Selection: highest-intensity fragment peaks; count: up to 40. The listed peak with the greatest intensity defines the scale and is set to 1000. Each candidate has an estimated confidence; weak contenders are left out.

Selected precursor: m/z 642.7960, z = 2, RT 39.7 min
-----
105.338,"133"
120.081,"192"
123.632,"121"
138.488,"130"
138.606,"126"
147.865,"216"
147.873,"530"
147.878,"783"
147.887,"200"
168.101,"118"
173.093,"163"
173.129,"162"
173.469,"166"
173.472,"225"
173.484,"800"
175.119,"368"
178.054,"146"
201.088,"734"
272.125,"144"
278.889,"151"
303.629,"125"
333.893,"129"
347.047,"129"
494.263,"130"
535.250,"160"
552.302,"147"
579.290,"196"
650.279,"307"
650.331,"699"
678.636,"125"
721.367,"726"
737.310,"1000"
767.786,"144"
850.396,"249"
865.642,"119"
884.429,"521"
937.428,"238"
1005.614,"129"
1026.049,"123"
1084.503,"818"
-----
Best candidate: AEAEYAAFAADR
Confidence: confident, 99%
Molecular formula: C56H81N15O20 | Calculated monoisotopic mass: 1283.5782 Da | Intensity explained: 39% | Backbone bonds with an ion: 7 of 11 | Observed mass: 1283.577 Da | Order taken from the database: A1-E2, F8-D11
Peak identities:
| m/z | ion |
|---|---|
| 175.119 | y(1) |
| 579.290 | y(5) |
| 650.331 | y(6) |
| 721.367 | y(7) |
| 884.429 | y(8) |
| 1084.503 | y(10) |
| 201.088 | b(2) |
| 272.125 | b(3) |
| 173.093 | a(2) |
| 120.081 | immonium F |

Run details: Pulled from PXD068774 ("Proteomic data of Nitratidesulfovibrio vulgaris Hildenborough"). The sample derives from Nitratidesulfovibrio vulgaris str. Hildenborough. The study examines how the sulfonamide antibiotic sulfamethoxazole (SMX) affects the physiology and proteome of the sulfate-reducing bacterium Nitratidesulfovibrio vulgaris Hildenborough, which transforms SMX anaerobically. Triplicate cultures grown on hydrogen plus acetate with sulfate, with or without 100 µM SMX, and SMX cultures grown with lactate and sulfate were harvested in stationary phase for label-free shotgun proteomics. Sample conditions: strain: Hildenborough DSM 644; material: whole cell pellet; treatment: no sulfamethoxazole; dose: 0 µM; medium: hydrogen, acetate, sulfate; time: day 31, late stationary phase; extract: tryptic digest of crude extract. The proteins were cleaved with trypsin. The peptide ions were fragmented by HCD; the mass spectrometer was Orbitrap Fusion.